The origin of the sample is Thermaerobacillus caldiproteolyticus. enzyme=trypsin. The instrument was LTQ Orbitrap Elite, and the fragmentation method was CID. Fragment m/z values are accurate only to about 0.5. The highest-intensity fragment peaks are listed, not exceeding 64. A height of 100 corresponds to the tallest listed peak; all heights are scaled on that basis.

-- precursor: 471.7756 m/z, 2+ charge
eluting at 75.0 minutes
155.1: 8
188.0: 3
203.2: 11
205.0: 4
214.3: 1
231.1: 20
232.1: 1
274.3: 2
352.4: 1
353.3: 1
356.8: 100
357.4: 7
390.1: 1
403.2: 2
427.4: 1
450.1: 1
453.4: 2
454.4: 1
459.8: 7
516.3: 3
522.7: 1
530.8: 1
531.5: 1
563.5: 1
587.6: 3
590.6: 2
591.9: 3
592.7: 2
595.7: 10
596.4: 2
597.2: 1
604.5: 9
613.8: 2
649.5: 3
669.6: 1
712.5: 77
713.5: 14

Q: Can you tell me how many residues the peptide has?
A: 8 residues long.

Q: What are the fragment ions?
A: 203.2 (a2), 231.1 (b2), 274.3 (y2), 356.8 (y6++), 516.3 (y4), 712.5 (y6), 713.5 (y6 isotope)

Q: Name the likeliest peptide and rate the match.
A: VMPVLEVR
Confidence: 95%
Other candidates: none

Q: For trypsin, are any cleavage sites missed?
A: It has none.